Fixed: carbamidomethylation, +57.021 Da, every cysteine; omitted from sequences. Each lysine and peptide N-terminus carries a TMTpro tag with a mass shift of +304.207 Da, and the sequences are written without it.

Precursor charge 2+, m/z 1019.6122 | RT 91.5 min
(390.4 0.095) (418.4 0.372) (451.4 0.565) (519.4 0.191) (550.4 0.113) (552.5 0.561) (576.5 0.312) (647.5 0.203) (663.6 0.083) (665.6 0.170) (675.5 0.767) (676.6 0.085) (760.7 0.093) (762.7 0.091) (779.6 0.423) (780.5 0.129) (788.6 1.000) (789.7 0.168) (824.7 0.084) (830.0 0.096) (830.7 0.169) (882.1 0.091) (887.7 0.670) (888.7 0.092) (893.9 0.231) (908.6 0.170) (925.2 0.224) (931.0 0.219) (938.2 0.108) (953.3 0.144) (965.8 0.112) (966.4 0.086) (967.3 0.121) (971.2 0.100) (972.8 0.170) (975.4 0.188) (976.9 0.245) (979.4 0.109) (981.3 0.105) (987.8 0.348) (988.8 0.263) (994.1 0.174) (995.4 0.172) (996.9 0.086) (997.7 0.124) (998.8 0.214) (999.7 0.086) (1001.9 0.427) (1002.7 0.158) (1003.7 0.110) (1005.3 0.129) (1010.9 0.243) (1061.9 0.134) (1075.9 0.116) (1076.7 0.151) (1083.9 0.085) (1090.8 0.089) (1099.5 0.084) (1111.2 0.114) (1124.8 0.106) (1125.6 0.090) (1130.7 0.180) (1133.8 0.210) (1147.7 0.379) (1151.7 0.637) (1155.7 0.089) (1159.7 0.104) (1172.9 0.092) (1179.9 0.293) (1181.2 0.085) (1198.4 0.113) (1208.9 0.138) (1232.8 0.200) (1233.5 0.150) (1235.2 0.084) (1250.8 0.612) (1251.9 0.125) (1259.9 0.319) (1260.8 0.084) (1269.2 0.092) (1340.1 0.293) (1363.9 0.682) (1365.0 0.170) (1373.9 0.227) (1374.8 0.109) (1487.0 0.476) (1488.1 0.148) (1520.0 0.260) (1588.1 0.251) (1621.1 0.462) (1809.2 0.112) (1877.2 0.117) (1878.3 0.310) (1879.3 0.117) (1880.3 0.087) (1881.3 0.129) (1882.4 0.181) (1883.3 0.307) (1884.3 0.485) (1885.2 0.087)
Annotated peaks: {"451.4": "y1", "552.5": "y2", "665.6": "y3", "779.6": "y4", "908.6": "y5", "1151.7": "y7", "1250.8": "y8", "1363.9": "y9", "1520.0": "y11", "1621.1": "y12", "418.4": "b1", "519.4": "b2", "576.5": "b3", "675.5": "b4", "788.6": "b5", "887.7": "b6", "1130.7": "b8", "1259.9": "b9", "1373.9": "b10", "1487.0": "b11", "1588.1": "b12", "1133.8": "y7-18", "1232.8": "y8-18", "998.8": "b7-18", "390.4": "a1", "647.5": "a4 or y3-18", "760.7": "a5 or y11^2+", "1010.9": "p-18^2+", "676.6": "b4 iso1", "780.5": "y4 iso1", "789.7": "b5 iso1", "888.7": "b6 iso1", "999.7": "b7-18 iso1", "1251.9": "y8 iso1", "1260.8": "b9 iso1", "1365.0": "y9 iso1", "1374.8": "b10 iso1", "1488.1": "b11 iso1"}
ID: LTGVIVENENITK
How sure: confident
Monoisotopic mass: 2037.1967 Da; Precursor mass error: +6.4 ppm; Share of listed intensity explained: 55%; Bonds covered: 11 of 12; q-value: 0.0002; Measured neutral mass: 2037.210 Da; Stretches of unproven order: E7-N8

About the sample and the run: Organism of origin: Homo sapiens. Sample conditions: strain: Ramos; material: cells. The digest was prepared with trypsin. The technique used to fragment the peptides was CID. The fragment scans are low resolution (about ±0.5 m/z).